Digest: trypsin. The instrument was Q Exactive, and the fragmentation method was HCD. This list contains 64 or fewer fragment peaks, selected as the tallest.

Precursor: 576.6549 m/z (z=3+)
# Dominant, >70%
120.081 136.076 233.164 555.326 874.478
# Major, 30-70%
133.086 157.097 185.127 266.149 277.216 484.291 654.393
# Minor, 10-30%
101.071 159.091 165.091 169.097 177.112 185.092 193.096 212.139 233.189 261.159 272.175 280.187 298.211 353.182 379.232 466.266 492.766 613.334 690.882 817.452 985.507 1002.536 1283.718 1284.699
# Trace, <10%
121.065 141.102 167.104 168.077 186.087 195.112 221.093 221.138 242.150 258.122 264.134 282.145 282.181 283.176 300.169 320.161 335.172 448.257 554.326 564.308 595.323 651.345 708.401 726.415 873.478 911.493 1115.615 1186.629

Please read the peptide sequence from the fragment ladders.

The precursor at m/z 576.6549, charge 3+, has a neutral mass of 1726.943 Da.

y series read C-terminus first; origin at water plus a proton (19.018):
y1 185.127: +166.109 = R(+10.01)
y2 298.211: +113.084 = L/I
y3 484.291: +186.080 = W
y4 555.326: +71.035 = A
y5 654.393: +99.067 = V
y6 817.452: +163.059 = Y
y7 874.478: +57.026 = G
y8 1002.536: +128.058 = Q
y9 1115.615: +113.079 = L/I
y11 1283.718: +168.103 = a gap that fits A + P (order open)
Subtracting the last y ion from MH+: 444.23 = a gap that this step does not resolve

The b ions, taken from the N-terminus, build up from a proton (1.007):
b2 261.159: +260.152 = a gap that fits F + L/I (order open)
b(n) 613.334: +352.175 = a gap that this step does not resolve
b(n) 726.415: +113.081 = L/I
b(n) 911.493: +185.078 = a gap that fits A + N, or G + Q (order open)

From b 261.159, y 1283.718 and the neutral mass: 184.08 = a gap that fits P + S (order open)

Reading, N- to C-terminus: [gap 260.152][gap 184.08][gap 168.103]LQGYVAWLR[Label:13C(6)15N(4)] (unresolved stretches are given as masses). Read L as L or I.

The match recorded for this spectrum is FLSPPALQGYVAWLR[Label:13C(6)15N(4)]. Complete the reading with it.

- FL: calculated 260.152, observed 260.152
- SP: calculated 184.085, observed 184.08
- PA: calculated 168.090, observed 168.103
Peptide mass: 1726.943 Da (calculated).

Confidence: almost certain, 99%
Identified fragments:
m/z 185.13: y1 +R[Label:13C(6)15N(4)]
m/z 298.21: y2 +L
m/z 484.29: y3 +W
m/z 555.33: y4 +A
m/z 654.39: y5 +V
m/z 817.45: y6 +Y
m/z 874.48: y7 +G
m/z 1002.54: y8 +Q
m/z 1115.62: y9 +L
m/z 1283.72: y11 +PA
m/z 690.88: y12²⁺ +P
m/z 261.16: b2 +FL
m/z 613.33: b6
m/z 726.42: b7 +L
m/z 911.49: b9 +QG
m/z 985.51: y8-NH3
m/z 595.32: b6-H2O
m/z 708.40: b7-H2O
m/z 233.16: a2
m/z 141.10: internal-PA-CO
m/z 157.10: internal-SP-CO
m/z 169.10: internal-PA
m/z 185.09: internal-SP
m/z 186.09: internal-QG
m/z 193.10: internal-GY-CO
m/z 195.11: internal-PP
m/z 221.09: internal-GY
m/z 242.15: internal-LQ
m/z 258.12: internal-AW
m/z 264.13: internal-SPP-H2O
m/z 266.15: internal-PPA
m/z 272.18: internal-WL-CO
m/z 282.15: internal-SPP
m/z 282.18: internal-PAL
m/z 300.17: internal-WL
m/z 320.16: internal-GYV
m/z 353.18: internal-SPPA
m/z 379.23: internal-PPAL
m/z 564.31: internal-PPALQG
m/z 101.07: imm(Q)
m/z 120.08: imm(F)
m/z 136.08: imm(Y)
m/z 159.09: imm(W)